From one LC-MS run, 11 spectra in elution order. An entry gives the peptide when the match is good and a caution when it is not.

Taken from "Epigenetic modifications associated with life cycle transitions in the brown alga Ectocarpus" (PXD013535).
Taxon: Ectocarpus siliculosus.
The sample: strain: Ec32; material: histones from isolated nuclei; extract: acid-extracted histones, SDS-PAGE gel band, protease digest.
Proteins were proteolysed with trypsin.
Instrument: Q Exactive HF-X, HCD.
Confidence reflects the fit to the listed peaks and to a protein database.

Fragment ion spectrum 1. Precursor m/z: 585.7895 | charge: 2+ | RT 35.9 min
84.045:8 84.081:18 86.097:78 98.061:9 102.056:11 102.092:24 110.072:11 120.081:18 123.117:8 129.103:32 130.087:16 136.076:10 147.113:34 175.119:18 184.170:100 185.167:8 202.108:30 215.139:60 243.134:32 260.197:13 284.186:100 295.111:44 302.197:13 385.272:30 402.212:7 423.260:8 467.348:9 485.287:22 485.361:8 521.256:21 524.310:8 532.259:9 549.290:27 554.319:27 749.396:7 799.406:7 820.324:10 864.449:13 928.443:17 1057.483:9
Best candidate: LEEM(ox)QTYLK (99%)
Organism: Ectocarpus siliculosus
Peaks accounted for: imm(E-H2O) = 84.045, imm(K-NH3) = 84.081, imm(L/I) = 86.097, imm(E) = 102.056, y1-H2O = 129.103, y1-NH3 = 130.087, imm(Y) = 136.076, y1 = 147.113, a2 = 215.139, b2 = 243.134, y2 = 260.197, y3 = 423.260, y4 = 524.310, y6 = 799.406, y7-CH4SO = 864.449, y7 = 928.443, y8 = 1057.483

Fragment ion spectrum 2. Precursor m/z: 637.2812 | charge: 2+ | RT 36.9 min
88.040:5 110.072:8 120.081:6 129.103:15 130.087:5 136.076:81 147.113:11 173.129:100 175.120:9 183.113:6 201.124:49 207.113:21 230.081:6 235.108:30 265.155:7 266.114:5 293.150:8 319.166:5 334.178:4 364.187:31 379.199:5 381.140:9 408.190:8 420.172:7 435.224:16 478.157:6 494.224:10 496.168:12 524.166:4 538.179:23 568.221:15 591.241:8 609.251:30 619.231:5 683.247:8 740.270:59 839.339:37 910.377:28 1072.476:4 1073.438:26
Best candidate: SIYAVGDC(cam)C(cam)TK (99%)
Organism: Ectocarpus siliculosus
Peaks accounted for: imm(D) = 88.040, y1-H2O = 129.103, y1-NH3 = 130.087, imm(Y) = 136.076, y1 = 147.113, a2 = 173.129, b2-H2O = 183.113, b2 = 201.124, internal YA-CO = 207.113, internal YA = 235.108, internal YAV = 334.178, b3 = 364.187, y3 = 408.190, y7++ = 420.172, b4 = 435.224, y4 = 568.221, y5 = 683.247, y6 = 740.270, y7 = 839.339, y8 = 910.377, y9 = 1073.438

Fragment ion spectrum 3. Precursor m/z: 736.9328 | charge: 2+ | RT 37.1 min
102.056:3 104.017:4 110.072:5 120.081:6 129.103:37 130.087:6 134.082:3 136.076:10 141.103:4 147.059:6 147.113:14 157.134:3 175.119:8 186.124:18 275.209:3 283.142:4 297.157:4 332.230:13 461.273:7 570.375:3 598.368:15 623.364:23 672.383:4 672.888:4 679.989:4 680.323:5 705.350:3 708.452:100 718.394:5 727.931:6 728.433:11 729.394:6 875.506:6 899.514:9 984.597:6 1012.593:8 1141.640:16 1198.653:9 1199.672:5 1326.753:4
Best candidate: RLQTVPGFIEGKK (99%)
Organism: Ectocarpus siliculosus
Peaks accounted for: imm(E) = 102.056, imm(F) = 120.081, y1-H2O = 129.103, y1-NH3 = 130.087, y1 = 147.113, y2 = 275.209, y3 = 332.230, y4 = 461.273, a5 = 570.375, b5 = 598.368, prec-H2O++ = 727.931, prec-NH3++ = 728.433, y8 = 875.506, b8 = 899.514, a9 = 984.597, b9 = 1012.593, b10 = 1141.640, b11 = 1198.653, b12 = 1326.753

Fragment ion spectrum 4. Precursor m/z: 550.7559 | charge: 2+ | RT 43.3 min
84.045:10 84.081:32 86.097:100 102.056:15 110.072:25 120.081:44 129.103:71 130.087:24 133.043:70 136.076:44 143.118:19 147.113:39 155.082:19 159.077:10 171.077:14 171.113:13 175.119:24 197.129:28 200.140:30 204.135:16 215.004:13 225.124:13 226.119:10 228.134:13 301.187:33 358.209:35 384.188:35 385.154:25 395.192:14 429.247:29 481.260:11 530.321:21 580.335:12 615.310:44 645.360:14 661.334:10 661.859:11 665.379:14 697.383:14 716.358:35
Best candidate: (pyro)-QLC(cam)TGEAGPGK (99%)
Organism: Ectocarpus siliculosus
Peaks accounted for: a1 = 84.045, imm(K-NH3) = 84.081, imm(L/I) = 86.097, imm(E) = 102.056, y1-H2O = 129.103, y1-NH3 = 130.087, imm(C(cam)) = 133.043, y1 = 147.113, internal GP = 155.082, internal TG = 159.077, a2 = 197.129, y2 = 204.135, b2 = 225.124, internal AGP = 226.119, y3 = 301.187, y4 = 358.209, b3 = 385.154, y5 = 429.247, y7 = 615.310, y8 = 716.358

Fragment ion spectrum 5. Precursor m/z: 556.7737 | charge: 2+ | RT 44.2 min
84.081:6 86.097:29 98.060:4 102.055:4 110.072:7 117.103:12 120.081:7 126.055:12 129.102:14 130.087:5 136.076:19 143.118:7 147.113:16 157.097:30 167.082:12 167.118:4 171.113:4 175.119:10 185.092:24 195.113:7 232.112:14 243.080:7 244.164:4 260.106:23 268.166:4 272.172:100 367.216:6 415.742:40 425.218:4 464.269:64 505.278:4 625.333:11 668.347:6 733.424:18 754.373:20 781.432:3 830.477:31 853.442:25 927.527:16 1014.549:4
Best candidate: VC(cam)VESIYSR (99%)
Organism: Ectocarpus siliculosus
Peaks accounted for: imm(L/I) = 86.097, imm(E) = 102.055, imm(Y) = 136.076, y1 = 175.119, a2 = 232.112, b2 = 260.106, y3 = 425.218, y5 = 625.333, y6 = 754.373, y7 = 853.442

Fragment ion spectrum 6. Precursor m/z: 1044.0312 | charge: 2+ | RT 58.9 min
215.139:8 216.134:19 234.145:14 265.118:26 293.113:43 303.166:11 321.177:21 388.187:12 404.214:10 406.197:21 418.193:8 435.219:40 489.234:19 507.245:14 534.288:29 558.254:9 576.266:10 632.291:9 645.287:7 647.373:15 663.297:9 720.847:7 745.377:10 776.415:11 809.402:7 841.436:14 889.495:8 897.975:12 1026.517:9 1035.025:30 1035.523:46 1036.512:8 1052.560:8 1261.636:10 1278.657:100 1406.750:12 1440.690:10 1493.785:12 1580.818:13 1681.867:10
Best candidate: EYLTSSKPEYLEIVNSSK (99%)
Organism: Ectocarpus siliculosus
Peaks accounted for: internal LT = 215.139, y2-H2O = 216.134, y2 = 234.145, a2 = 265.118, b2 = 293.113, y3-H2O = 303.166, y3 = 321.177, b3-H2O = 388.187, internal TSSK = 404.214, b3 = 406.197, y4-NH3 = 418.193, y4 = 435.219, b4-H2O = 489.234, b4 = 507.245, y5 = 534.288, b5-H2O = 576.266, internal PEYLE = 632.291, y6 = 647.373, b6-H2O = 663.297, b12++ = 720.847, internal PEYLEI = 745.377, y7 = 776.415, b7 = 809.402, y15++ = 841.436, y8 = 889.495, y16++ = 897.975, prec-H2O++ = 1035.025, prec-NH3++ = 1035.523, y9 = 1052.560, y11-NH3 = 1261.636, y11 = 1278.657, y12 = 1406.750, b12 = 1440.690, y13 = 1493.785, y14 = 1580.818, y15 = 1681.867

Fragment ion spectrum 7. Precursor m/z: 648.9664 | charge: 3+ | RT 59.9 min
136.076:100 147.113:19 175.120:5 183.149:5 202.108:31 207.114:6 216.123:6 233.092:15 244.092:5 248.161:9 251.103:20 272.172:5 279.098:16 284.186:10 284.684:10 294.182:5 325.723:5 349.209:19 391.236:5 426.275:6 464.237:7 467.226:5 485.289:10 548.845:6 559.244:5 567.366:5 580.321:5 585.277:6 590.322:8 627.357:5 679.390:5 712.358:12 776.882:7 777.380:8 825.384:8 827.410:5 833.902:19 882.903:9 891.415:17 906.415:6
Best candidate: YDNEEDEAFRLVDTTK (99%)
Organism: Ectocarpus siliculosus
Peaks accounted for: imm(Y) = 136.076, y1 = 147.113, internal NE = 244.092, y2 = 248.161, a2 = 251.103, b2 = 279.098, y3 = 349.209, y4 = 464.237, y10++ = 590.322, y12++ = 712.358, y13++ = 776.882, y13++ isotope = 777.380, y14-NH3++ = 825.384, y14++ = 833.902, y15-NH3++ = 882.903, y15++ = 891.415

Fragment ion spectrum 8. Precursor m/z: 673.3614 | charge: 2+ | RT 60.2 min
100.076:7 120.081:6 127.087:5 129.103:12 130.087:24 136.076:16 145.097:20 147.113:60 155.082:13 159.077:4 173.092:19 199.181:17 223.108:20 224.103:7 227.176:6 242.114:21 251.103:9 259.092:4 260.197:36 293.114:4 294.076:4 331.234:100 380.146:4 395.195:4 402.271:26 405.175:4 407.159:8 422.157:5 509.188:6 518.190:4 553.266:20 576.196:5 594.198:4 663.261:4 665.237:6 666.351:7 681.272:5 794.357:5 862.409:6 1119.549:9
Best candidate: LISAVDEGVVGMR (60%)
Peaks accounted for: a2 = 199.181, b2 = 227.176, y8 = 862.409, y11 = 1119.549

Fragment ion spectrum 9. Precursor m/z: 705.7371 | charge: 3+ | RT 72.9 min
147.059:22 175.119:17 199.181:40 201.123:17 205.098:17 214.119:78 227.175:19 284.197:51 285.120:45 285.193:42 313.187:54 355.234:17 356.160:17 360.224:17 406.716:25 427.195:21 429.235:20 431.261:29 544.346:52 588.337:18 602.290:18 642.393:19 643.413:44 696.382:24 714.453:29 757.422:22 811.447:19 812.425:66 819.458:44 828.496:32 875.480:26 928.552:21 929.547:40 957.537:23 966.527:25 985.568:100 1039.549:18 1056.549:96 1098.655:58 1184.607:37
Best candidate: RALAAGYTALAVTVDTPVLGR (90%)
Organism: Ectocarpus siliculosus
Peaks accounted for: y1 = 175.119, y6-NH3++ = 313.187, b9-H2O++ = 429.235, y6 = 642.393, y7 = 757.422, b9 = 875.480, y9 = 957.537
Likely interfering peptide: AAAVIGGGLLGLEAAK, charge 2, m/z 705.92; its peaks: b3 = 214.119, y6 = 588.337, y10 = 928.552, y11 = 985.568, y12 = 1098.655

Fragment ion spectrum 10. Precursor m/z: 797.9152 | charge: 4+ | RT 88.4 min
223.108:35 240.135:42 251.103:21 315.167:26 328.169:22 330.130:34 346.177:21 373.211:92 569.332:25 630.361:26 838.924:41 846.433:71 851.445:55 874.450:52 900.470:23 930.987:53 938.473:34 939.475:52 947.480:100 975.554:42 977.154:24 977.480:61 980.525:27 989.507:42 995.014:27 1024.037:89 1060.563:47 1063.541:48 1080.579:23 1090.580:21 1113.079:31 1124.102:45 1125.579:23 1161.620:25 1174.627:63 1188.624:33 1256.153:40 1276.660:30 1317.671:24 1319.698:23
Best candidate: LSYSNLYTSISVLAGHYASYGPKFPVPEK (90%)
Organism: Ectocarpus siliculosus
Peaks accounted for: internal SY-CO = 223.108, internal SY = 251.103, internal SNL = 315.167, b3-H2O = 346.177, y3 = 373.211, y5 = 569.332, y15++ = 838.924, y16++ = 874.450, y17++ = 930.987, b26+++ = 939.475, y18++ = 980.525, y19++ = 1024.037, y20++ = 1080.579, y21++ = 1124.102, y10 = 1161.620, y22++ = 1174.627, y23++ = 1256.153, y12 = 1319.698
Likely interfering peptide: ASVDDFPMVVHLVSDEKEQLTSEALEAAR, charge 4, m/z 797.39; its peaks: y6 = 630.361, y8 = 846.433, y9 = 947.480, y10 = 1060.563, y11 = 1188.624, y12 = 1317.671

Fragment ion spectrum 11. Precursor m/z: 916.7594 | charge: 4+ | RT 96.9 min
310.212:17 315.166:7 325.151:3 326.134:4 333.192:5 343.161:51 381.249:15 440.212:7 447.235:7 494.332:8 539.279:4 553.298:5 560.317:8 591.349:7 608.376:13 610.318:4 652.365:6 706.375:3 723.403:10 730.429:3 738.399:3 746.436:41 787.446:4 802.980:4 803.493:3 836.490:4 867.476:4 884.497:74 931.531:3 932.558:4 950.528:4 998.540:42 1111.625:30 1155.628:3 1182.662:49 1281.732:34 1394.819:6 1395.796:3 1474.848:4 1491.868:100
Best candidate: SAVVATGGSAALPPIPGLKEAPYLTNASVFNLTALPR (60%)
Peaks accounted for: y8 = 931.531
Likely interfering peptide: NDIPIVALNPGGILNWK, charge 2, m/z 917.52; its peaks: y2 = 333.192, b3 = 343.161, b4 = 440.212, y3 = 447.235, b5 = 553.298, y4 = 560.317, b6 = 652.365, b7 = 723.403, y6 = 730.429, y7 = 787.446, b8 = 836.490, y8 = 884.497, b9 = 950.528, y9 = 998.540, y10 = 1111.625, y11 = 1182.662, y12 = 1281.732, y13 = 1394.819, y14 = 1491.868